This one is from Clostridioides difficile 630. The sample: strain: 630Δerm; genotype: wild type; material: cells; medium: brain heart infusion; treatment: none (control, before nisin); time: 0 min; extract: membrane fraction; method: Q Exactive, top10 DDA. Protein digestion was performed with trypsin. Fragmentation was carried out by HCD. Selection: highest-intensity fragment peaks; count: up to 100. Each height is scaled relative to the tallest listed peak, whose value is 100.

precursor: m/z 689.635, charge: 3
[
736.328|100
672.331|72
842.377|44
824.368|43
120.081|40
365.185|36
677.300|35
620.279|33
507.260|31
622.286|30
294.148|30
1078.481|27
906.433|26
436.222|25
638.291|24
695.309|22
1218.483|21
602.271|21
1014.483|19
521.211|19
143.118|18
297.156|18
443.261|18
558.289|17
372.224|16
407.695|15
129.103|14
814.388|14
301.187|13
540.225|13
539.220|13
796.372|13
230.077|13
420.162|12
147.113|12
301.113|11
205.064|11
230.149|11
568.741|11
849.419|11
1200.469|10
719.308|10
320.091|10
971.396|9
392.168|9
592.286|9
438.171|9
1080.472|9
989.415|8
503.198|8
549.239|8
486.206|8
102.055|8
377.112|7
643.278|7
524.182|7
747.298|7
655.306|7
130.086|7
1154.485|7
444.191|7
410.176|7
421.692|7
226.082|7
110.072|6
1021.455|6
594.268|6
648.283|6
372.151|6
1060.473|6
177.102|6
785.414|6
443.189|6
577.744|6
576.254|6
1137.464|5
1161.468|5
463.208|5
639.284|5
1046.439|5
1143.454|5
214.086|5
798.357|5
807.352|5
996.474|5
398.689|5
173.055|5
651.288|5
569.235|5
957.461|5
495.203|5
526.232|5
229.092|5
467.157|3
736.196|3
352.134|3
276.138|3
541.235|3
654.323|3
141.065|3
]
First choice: ENGHTVGFM[Oxidation]GDGINDAAAM[Oxidation]K, 0.99
PTMs: oxidation on M9 and oxidation on M19
Monoisotopic mass: 2065.8833 Da
Matched intensity: 78%
Bonds covered: 17 of 19
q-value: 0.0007
From protein: Magnesium-transporting ATPase, P-type 1 (mgtA, Q180M0)
Peak identities: a1 (102.055); imm(H) (110.072); imm(F) (120.081); y1-H2O (129.103); y1-NH3 (130.086); y1 (147.113); internal GD (173.055); internal M[Oxidation]G (205.064); b2-H2O (226.082); internal ND (230.077); y2-CH4SO (230.149); y2-H2O (276.138); y2 (294.148); b3 (301.113); y3-CH4SO (301.187); internal M[Oxidation]GD (320.091); internal GFM[Oxidation] (352.134); y3 (365.185); internal NDAA (372.151); y4-CH4SO (372.224); internal M[Oxidation]GDG (377.112); a4 (410.176); b4-H2O (420.162); b8 2+ (421.692); y4 (436.222); b4 (438.171); y5-CH4SO (443.261); internal FM[Oxidation]GD (467.157); b9-H2O 2+ (486.206); y5 (507.260); b5-H2O (521.211); b5 (539.220); y6-CH4SO (558.289); b6-H2O (620.279); y6 (622.286); b6 (638.291); y7-CH4SO (672.331); b7-H2O (677.300); b7 (695.309); y7-NH3 (719.308); y7 (736.328); y8-CH4SO (785.414); a8 (814.388); b8-H2O (824.368); b8 (842.377); y8 (849.419); y9 (906.433); y10-CH4SO (957.461); b9-H2O (971.396); b9 (989.415); y11-CH4SO (1014.483); y10 (1021.455); b10 (1046.439); y11-H2O (1060.473); y11 (1078.481); b11-H2O (1143.454); b12-CH4SO (1154.485); b11 (1161.468); b12-H2O (1200.469); b12 (1218.483)